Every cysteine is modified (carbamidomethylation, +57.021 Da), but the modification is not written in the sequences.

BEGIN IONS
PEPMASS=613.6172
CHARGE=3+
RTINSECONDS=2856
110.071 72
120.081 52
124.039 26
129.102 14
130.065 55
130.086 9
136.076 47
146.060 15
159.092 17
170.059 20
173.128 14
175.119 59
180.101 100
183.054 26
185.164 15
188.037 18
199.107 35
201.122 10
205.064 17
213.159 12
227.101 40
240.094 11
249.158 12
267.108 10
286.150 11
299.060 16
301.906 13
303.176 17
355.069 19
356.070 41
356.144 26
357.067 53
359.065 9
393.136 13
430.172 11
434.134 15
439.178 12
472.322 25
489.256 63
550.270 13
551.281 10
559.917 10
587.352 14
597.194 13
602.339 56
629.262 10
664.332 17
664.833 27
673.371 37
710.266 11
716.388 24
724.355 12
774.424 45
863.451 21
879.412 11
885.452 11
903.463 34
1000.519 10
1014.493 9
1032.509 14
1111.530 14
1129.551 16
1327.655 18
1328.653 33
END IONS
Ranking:
1. GM[+15.9949]NDYLPEETALWQR (prob. 0.99)
Modifications: oxidation on M2
Monoisotopic mass: 1837.8305 Da
Explained intensity: 34%
Cleavages seen: 12 of 14
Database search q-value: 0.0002
Order taken from the database: G1-M2, N3-D4
Fragment annotation:
  489.256 y3
  175.119 y1
  602.339 y4
  136.076 imm. Y
  774.424 y6
  673.371 y5
  903.463 y7
  356.144 int PEE
  159.092 imm. W
  205.064 b2
  303.176 y2
  1129.551 y9
  434.134 b4
  1032.509 y8
  393.136 int NDY
  597.194 b5
  286.150 y2-NH3
  885.452 y7-H2O
  1014.493 y8-H2O

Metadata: Enzymatic digestion was performed using trypsin. Fragmentation by HCD; spectra measured on Q Exactive.